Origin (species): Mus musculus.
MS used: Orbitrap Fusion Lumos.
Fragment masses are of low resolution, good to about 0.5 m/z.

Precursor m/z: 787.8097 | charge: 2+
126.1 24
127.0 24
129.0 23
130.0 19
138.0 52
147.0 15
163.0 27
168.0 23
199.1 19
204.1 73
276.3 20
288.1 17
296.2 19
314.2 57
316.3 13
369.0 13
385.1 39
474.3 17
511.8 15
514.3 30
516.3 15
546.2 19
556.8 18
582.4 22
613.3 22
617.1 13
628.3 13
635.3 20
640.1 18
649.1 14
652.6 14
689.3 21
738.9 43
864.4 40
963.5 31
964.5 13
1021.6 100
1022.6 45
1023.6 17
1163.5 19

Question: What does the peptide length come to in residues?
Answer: The peptide is 13 residues long.

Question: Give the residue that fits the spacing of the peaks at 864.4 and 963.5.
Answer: The distance between the peaks is 99.1, which fits the residue mass of valine (V), 99.1.

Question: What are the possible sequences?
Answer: S[+79.9663]EDAEVSKDEEEK (confidence 0.99)

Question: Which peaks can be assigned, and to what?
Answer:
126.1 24 unassigned
127.0 24 unassigned
129.0 23 y1-H2O
130.0 19 unassigned
138.0 52 unassigned
147.0 15 y1
163.0 27 unassigned
168.0 23 unassigned
199.1 19 b2-H3PO4
204.1 73 unassigned
276.3 20 y2
288.1 17 unassigned
296.2 19 unassigned
314.2 57 b3-H3PO4
316.3 13 unassigned
369.0 13 unassigned
385.1 39 b4-H3PO4
474.3 17 unassigned
511.8 15 unassigned
514.3 30 b5-H3PO4
516.3 15 y4-H2O
546.2 19 unassigned
556.8 18 unassigned
582.4 22 y10++
613.3 22 b6-H3PO4
617.1 13 unassigned
628.3 13 unassigned
635.3 20 unassigned
640.1 18 y11++
649.1 14 y5
652.6 14 unassigned
689.3 21 unassigned
738.9 43 precursor-H3PO4++
864.4 40 y7
963.5 31 y8
964.5 13 y8 iso1
1021.6 100 unassigned
1022.6 45 unassigned
1023.6 17 unassigned
1163.5 19 y10